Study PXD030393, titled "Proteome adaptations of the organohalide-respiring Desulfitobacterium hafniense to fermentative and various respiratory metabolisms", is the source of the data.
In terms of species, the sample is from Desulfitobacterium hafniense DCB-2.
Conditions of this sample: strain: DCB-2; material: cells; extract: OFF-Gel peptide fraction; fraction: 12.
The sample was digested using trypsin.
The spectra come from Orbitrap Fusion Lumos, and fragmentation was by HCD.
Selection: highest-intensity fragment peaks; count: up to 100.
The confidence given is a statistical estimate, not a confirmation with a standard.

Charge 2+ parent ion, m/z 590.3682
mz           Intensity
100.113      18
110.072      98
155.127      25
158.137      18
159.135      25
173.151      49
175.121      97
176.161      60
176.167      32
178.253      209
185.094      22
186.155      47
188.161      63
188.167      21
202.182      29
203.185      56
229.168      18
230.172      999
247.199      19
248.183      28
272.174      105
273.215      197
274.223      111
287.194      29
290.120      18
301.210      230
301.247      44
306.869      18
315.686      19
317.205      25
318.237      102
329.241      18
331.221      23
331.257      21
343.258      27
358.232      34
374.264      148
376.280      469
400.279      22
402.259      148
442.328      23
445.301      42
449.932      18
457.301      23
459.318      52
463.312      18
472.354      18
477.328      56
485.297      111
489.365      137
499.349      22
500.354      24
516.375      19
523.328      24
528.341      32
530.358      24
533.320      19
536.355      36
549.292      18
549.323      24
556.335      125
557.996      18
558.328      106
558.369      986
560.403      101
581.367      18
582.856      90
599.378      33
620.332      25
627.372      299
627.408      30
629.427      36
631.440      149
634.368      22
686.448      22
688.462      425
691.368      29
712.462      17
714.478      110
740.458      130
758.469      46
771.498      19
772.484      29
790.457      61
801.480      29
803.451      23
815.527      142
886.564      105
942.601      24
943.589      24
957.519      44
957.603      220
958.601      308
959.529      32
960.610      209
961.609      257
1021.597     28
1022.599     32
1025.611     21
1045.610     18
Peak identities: cleaved tag (230.172), a1 (273.215), b1 (301.210), a2 (374.264), y1 (376.280), b2 (402.259), b3-CH4SO (485.297), y2 (489.365), b3 (549.292), b4-CH4SO (556.335), precursor-CH4SO 2+ (558.369), y3 (560.403), precursor-H2O 2+ (581.367), b4 (620.332), b5-CH4SO (627.372), y4 (631.440), b5 (691.368), y5-CH4SO (714.478), b6-CH4SO (740.458), y6-CH4SO (815.527)
Matches:
#1 (+229.16)-ATM(+15.99)AALK(+229.16) (prob. 0.99)
Formula: C46[13C]8H96N10[15N]2O14S
Calculated mass: 1178.7099 Da
Precursor error: +10.1 ppm
Matched intensity: 51%
Bonds covered: 6 of 6
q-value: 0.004
Species: Desulfitobacterium hafniense